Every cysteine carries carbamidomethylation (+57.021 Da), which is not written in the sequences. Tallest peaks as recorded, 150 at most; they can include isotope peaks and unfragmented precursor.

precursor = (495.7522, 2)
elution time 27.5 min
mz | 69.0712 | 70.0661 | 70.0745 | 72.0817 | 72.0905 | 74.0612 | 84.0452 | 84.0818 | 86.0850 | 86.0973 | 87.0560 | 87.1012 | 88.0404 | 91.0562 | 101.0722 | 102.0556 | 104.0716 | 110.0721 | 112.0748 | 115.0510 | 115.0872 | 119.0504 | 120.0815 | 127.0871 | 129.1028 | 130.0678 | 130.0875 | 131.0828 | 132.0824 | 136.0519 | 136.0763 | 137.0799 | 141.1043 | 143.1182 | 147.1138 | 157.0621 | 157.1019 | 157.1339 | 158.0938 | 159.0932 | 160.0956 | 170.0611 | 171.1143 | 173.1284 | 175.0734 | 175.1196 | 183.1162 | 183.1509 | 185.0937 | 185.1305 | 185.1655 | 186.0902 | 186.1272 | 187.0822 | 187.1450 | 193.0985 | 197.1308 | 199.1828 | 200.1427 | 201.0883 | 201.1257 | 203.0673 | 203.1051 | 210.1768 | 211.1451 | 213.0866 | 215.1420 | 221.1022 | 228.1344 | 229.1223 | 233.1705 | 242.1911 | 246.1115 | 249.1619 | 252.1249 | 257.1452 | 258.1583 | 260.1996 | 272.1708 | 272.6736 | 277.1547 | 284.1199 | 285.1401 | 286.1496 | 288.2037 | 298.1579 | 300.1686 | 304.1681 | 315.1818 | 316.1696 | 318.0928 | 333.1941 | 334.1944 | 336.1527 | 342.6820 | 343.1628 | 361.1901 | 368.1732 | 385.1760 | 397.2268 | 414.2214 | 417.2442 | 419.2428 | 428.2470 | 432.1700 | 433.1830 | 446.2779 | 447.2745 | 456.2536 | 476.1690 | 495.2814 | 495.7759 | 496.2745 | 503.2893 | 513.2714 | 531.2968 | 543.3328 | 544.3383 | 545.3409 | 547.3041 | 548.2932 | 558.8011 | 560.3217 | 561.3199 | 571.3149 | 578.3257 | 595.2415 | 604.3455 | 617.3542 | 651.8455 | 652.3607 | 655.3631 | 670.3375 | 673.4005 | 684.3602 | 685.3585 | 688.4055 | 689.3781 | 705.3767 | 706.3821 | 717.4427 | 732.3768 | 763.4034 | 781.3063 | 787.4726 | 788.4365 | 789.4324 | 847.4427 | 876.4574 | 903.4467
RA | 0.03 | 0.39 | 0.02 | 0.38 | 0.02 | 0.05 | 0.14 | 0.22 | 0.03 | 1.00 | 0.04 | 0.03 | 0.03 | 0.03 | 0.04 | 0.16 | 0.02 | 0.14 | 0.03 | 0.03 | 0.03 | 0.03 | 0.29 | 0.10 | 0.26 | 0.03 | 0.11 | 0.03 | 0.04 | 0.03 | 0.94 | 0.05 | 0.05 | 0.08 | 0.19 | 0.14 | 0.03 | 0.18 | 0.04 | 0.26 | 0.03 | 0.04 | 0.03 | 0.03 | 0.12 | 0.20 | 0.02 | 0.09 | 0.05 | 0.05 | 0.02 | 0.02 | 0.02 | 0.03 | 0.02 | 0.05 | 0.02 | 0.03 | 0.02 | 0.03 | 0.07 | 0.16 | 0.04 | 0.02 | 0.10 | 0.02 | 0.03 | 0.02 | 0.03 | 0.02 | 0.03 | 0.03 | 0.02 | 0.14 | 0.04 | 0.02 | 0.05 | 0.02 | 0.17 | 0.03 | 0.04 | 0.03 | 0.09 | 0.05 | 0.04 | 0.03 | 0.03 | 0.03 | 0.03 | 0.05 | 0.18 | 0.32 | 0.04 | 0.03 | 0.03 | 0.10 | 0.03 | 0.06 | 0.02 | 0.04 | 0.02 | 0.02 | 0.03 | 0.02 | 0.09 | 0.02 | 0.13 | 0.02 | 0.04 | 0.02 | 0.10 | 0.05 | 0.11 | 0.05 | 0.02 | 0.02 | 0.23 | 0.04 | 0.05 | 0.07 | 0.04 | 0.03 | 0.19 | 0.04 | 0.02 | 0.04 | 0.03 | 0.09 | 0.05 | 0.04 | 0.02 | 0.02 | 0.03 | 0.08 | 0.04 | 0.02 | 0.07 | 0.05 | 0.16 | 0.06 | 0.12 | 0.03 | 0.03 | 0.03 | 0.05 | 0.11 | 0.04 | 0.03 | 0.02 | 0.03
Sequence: SDDIGGLWK - confident
Mods: none; Formula: C44H67N11O15; Theoretical neutral mass: 989.4818 Da; Explained intensity: 32%; Bond coverage: 8 of 8; Organism: Homo sapiens; Measured neutral mass: 989.490 Da
Interpreted peaks: imm(K-NH3) 84.0818; imm(L/I) 86.0973; imm(L/I) 13C 87.1012; imm(D) 88.0404; y1-H2O 129.1028; y1-NH3 130.0875; y1 147.1138; imm(W) 159.0932; imm(W) 13C 160.0956; a2 175.0734; b2 203.0673; internal IGG 228.1344; y2-H2O 315.1818; y2-NH3 316.1696; b3 318.0928; y2 333.1941; y2 13C 334.1944; internal DIGG 343.1628; y3 446.2779; y4 503.2893; y5 560.3217; y5 13C 561.3199; y6 673.4005; y7 788.4365; y8 903.4467

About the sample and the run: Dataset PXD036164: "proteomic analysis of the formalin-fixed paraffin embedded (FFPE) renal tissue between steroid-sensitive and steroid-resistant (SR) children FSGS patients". Sample: Homo sapiens. Pediatric focal segmental glomerulosclerosis patients were compared by steroid response to find proteins and pathways linked to steroid resistance. Formalin-fixed paraffin-embedded renal biopsies from steroid-sensitive and steroid-resistant patients were profiled by label-free LC-MS/MS proteomics. Experimental condition: material: kidney biopsy, formalin-fixed paraffin-embedded; clinical group: focal segmental glomerulosclerosis (children). The digestion used trypsin. Fragment spectra were generated by HCD and measured on Q Exactive HF.